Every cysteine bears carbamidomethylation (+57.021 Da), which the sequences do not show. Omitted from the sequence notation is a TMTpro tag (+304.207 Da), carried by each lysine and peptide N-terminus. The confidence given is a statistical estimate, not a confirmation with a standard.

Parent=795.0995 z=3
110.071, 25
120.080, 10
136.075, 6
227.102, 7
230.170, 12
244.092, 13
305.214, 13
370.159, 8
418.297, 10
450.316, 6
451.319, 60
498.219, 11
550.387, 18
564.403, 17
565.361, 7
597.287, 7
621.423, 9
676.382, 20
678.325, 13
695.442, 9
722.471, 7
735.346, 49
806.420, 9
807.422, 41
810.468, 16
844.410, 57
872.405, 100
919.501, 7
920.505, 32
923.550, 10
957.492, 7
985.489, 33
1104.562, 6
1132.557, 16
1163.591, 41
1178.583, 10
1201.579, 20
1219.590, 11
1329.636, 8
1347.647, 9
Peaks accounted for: 451.319 (y1+); 564.403 (y2+); 695.442 (y3+); 810.468 (y4+); 923.550 (y5+); 678.325 (b3+); 735.346 (b4+); 872.405 (b5+); 985.489 (b6+); 1132.557 (b7+); 1219.590 (b8+); 1347.647 (b9+); 1201.579 (b8-H2O+); 1329.636 (b9-H2O+); 844.410 (a5+); 957.492 (a6+); 1104.562 (a7+); 110.071 (imm. H); 120.080 (imm. F); 305.214 (cleaved tag)
Leading candidate: EEDGHLFSQLLDMLK (prob. 99%)
Modifications: only the fixed ones; Elemental formula: C94[13C]14H173N21[15N]4O32S; Calculated mass: 2382.2750 Da; Precursor error: +0.7 ppm; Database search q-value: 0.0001; Order not shown by the fragments: E1-D3

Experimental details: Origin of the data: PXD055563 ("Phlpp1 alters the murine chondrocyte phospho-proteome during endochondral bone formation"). Sample origin: Mus musculus. Sample details: material: chondrocytes; extract: total protein (unenriched); fraction: 11. Enzyme used for proteolysis: trypsin. The instrument used was Orbitrap Fusion Lumos.